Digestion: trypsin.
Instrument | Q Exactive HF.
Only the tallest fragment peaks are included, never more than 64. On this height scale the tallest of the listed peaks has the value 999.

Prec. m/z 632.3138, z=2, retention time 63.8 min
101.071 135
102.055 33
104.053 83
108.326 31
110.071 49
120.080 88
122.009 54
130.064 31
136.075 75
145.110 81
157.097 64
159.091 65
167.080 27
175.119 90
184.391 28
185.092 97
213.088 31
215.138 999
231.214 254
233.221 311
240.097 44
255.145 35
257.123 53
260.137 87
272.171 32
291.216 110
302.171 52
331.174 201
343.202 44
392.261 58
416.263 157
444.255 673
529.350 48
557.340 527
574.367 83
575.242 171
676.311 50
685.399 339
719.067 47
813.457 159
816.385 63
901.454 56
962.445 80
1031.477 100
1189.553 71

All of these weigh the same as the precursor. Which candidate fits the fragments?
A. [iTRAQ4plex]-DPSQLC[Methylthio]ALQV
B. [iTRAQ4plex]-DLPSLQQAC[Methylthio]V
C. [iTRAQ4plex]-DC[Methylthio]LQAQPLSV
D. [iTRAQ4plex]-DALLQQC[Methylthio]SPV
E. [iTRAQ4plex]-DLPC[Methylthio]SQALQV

The answer is [iTRAQ4plex]-DALLQQC[Methylthio]SPV, option D. Match counts for b and y ions: 1 for A, 1 for B, 1 for C, 9 for D and 1 for E.

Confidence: secure, 99%
Assigned peaks: 101.071 [Imm-Q] | 145.110 [intact tag] | 157.097 [int(SP-CO)] | 167.080 [int(SP-H2O)] | 185.092 [int(SP)] | 215.138 [y2] | 257.123 [int(QQ)] | 260.137 [b1] | 302.171 [y3] | 331.174 [b2] | 416.263 [a3] | 444.255 [b3] | 557.340 [b4] | 685.399 [b5] | 813.457 [b6] | 962.445 [b7] | 1031.477 [b8-H2O]